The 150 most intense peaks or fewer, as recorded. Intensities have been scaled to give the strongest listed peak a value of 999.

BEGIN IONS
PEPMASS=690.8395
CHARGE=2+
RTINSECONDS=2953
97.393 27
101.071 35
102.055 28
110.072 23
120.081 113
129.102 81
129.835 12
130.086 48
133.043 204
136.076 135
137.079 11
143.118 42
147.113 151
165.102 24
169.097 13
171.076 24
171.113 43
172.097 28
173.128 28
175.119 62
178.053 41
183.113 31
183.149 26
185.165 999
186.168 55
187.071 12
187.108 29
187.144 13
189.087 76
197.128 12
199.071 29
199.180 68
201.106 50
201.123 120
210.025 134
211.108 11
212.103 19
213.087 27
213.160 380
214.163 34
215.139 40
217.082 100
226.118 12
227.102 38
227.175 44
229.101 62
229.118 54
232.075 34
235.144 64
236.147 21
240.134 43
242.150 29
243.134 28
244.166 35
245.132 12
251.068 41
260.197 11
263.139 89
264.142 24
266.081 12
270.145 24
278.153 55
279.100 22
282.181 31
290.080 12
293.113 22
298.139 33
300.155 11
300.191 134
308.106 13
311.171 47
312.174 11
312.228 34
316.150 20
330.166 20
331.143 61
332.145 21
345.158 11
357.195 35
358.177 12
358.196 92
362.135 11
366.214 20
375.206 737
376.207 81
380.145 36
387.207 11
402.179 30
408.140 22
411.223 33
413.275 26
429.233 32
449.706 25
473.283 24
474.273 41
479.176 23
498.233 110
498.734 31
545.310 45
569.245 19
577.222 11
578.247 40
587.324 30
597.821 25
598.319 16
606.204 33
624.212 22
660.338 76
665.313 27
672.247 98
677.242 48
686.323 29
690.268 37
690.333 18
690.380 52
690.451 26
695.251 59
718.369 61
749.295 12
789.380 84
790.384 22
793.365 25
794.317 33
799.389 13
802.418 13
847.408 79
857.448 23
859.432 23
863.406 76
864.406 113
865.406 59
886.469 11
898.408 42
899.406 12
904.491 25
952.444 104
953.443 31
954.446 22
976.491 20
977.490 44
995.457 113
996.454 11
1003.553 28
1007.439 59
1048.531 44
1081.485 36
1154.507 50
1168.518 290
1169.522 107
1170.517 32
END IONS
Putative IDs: {"LVSEYEDAVPMK": 0.99}
PTMs: none
Elemental formula: C61H97N13O21S
Error: +0.1 ppm
Bond coverage: 10 of 11
Protein match: Aminopeptidase (PLOB_00050145, A0ABN8Q1J9)
Residues: 800-811
Measured neutral mass: 1379.664 Da
Termini: one end was not made by the enzyme
Peak assignments:
mz,ion
102.06,imm(E)
129.10,y1-H2O
130.09,y1-NH3
136.08,imm(Y)
137.08,imm(Y) iso1
143.12,internal AV-CO
147.11,y1
169.10,internal VS-H2O
171.11,internal AV
185.17,a2
186.17,a2 iso1
187.07,internal DA
187.11,internal VS
189.09,internal SE-CO
197.13,internal VP
199.07,internal SE-H2O
201.11,internal PM-CO
213.16,b2
214.16,b2 iso1
217.08,internal SE
229.10,internal PM
278.15,y2
282.18,b3-H2O
293.11,internal EY
298.14,internal VSE-H2O
300.19,b3
316.15,internal VSE
357.20,y3-H2O
358.18,y3-NH3
362.14,internal SEY-H2O
375.21,y3
376.21,y3 iso1
380.15,internal SEY
408.14,internal YED
411.22,b4-H2O
429.23,b4
474.27,y4
479.18,internal YEDA
545.31,y5
660.34,y6
789.38,y7
790.38,y7 iso1
952.44,y8
953.44,y8 iso1
954.45,y8 iso2
1081.49,y9
1168.52,y10
1169.52,y10 iso1
1170.52,y10 iso2

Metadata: Source organism: Porites lobata. Sample conditions: material: coral fragment; extract: host S9 post-mitochondrial protein fraction, tryptic digest. For digestion, trypsin was used. Instrument: Q Exactive; fragmentation: HCD.